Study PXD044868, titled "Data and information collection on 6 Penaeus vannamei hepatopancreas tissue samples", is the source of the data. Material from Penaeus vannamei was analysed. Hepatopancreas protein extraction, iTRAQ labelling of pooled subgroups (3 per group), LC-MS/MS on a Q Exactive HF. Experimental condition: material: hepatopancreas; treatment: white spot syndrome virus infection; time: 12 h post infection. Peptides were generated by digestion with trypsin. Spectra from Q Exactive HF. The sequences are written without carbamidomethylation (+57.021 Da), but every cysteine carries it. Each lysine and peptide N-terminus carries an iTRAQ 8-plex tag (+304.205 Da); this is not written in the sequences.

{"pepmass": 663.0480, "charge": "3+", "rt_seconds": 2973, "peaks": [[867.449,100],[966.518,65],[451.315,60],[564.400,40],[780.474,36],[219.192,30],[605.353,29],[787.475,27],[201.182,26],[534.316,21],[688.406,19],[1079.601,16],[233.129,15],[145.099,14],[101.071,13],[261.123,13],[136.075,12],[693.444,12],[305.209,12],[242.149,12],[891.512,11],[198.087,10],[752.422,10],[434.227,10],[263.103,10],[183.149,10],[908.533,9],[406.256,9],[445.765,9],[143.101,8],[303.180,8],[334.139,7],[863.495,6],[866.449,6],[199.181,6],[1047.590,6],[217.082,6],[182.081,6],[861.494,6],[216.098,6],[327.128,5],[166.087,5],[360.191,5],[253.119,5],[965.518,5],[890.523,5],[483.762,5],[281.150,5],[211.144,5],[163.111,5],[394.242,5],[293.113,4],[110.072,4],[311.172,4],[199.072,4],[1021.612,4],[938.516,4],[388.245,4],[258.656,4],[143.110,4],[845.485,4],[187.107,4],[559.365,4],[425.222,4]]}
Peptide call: TQAFDVIQSELK
Chance of being right: 0.99
Lower-ranked matches: none found
Modifications: only the fixed ones; Intensity explained: 62%; Species: Penaeus vannamei; Neutral mass: 1986.122 Da; Residues whose order the peaks leave open: none
Fragment assignments: y1+ = 451.32, y2+ = 564.40, y3+ = 693.44, y4+ = 780.47, y5+ = 908.53, y6+ = 1021.61, b1+ = 406.26, b2+ = 534.32, b3+ = 605.35, b4+ = 752.42, b5+ = 867.45, b6+ = 966.52, b7+ = 1079.60, y5-H2O+ = 890.52, y5-NH3+ = 891.51, y5-H2O++ = 445.77, a6+ = 938.52, QS-H2O internal = 198.09, SE-H2O internal = 199.07, QS internal = 216.10, SE internal = 217.08, IQ internal = 242.15, FD internal = 263.10, AFD internal = 334.14, imm. Q = 101.07, cleaved tag = 305.21